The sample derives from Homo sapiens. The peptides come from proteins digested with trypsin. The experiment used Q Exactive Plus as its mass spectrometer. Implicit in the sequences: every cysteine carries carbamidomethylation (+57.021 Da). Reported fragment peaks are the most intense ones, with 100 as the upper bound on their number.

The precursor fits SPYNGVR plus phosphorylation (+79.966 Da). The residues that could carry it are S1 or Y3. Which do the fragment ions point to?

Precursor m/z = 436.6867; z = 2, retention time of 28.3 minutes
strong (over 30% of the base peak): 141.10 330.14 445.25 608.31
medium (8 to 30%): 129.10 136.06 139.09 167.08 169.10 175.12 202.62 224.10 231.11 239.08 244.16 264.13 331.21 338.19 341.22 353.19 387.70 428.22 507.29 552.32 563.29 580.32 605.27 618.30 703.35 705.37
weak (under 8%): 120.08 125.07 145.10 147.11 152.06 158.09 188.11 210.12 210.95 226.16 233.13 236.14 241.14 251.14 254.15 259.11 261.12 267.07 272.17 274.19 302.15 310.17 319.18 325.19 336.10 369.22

It is on S1, making the peptide S[Phospho]PYNGVR. ion(s): y6 2+ at 353.19, y5 at 608.31 and y6 at 705.37 | fits: S1 | does not fit: Y3.

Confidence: confident
Peak identities: {"y1 +R": 175.12, "y2 +V": 274.19, "y3 +G": 331.21, "y4 +N": 445.25, "y5 +Y": 608.31, "y6 +P": 705.37, "y6 2+": 353.19, "y1-NH3": 158.09, "y4-NH3": 428.22, "b2-H3PO4": 167.08, "b3-H3PO4": 330.14, "p-H3PO4 2+": 387.70, "int(PY-CO)": 233.13, "int(PY)": 261.12}